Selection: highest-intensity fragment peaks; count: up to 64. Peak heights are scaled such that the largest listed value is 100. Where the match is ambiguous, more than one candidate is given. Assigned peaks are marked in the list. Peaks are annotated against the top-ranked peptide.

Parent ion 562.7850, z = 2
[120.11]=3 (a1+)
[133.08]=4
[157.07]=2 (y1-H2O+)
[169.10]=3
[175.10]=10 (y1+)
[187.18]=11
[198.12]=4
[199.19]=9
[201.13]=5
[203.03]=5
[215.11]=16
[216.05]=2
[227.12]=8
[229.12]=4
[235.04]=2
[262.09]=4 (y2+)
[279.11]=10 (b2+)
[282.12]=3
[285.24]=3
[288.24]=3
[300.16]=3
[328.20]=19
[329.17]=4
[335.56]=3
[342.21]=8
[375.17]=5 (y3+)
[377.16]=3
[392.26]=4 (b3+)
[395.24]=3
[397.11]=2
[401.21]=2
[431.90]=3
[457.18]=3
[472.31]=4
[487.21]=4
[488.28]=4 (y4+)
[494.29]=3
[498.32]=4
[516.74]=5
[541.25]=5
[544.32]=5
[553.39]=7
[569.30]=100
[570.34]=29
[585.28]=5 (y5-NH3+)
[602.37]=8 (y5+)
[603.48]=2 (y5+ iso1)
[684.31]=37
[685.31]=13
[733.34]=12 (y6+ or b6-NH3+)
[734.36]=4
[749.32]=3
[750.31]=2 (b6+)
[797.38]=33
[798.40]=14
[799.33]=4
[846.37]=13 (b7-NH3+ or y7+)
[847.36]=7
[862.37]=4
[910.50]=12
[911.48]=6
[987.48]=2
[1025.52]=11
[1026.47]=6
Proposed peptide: M[Oxidation]MLMNLISR 0.75 or MM[Oxidation]LMNLISR 0.15
The site of the modification is ambiguous.
Taxon: Homo sapiens

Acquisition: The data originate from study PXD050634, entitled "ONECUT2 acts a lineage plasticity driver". The biological source of the sample is Homo sapiens. Proteins were proteolysed with trypsin. Analysis was carried out on Orbitrap Fusion Lumos. The fragment scans are low resolution (about ±0.5 m/z).